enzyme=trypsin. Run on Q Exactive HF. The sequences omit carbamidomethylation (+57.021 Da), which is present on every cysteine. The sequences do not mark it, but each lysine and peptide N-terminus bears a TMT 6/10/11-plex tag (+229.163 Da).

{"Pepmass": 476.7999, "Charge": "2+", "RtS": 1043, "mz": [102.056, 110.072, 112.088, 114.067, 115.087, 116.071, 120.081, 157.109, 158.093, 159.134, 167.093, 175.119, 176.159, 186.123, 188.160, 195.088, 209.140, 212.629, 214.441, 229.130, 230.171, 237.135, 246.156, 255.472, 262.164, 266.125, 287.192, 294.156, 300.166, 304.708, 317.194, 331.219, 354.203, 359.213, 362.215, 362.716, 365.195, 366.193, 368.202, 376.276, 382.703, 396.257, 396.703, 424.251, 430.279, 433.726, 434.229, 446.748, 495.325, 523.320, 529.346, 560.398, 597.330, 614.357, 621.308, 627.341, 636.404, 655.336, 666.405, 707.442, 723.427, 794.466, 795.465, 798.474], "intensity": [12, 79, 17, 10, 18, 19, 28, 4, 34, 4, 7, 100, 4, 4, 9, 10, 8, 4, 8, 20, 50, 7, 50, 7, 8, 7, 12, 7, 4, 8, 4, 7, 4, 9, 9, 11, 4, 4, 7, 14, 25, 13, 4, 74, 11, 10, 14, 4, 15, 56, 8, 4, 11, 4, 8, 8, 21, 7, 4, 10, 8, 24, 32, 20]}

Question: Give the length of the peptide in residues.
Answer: The peptide is 7 residues long.

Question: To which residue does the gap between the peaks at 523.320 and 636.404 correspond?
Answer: The gap equals 113.084 and corresponds to leucine or isoleucine (L/I), which has a residue mass of 113.084.

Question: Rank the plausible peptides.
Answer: GHVIAAR
Probability: 99%
Other candidates: n/a

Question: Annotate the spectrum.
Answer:
110.07	immonium H
112.09	immonium R-NH3
157.11	y1-H2O
158.09	y1-NH3
175.12	y1
209.14	HV-CO internal
229.13	y2-NH3
230.17	intact tag
237.14	HV internal
246.16	y2
287.19	b1
300.17	y3-NH3
317.19	y3
396.26	a2
424.25	b2
430.28	y4
495.33	a3
523.32	b3
529.35	y5
636.40	b4
666.41	y6
707.44	b5

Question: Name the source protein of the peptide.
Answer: Acetyl-CoA carboxylase 1 (Acaca, Q5SWU9), residues 502 to 508 (not unique: other genes encoding it, 1).

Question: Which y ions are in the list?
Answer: y1, y2, y3, y4, y5 and y6.

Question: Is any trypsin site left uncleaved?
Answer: No site was missed.

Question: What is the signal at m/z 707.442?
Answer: The signal at m/z 707.442 corresponds to b5, namely the first 5 residues (GHVIA), charge 1+.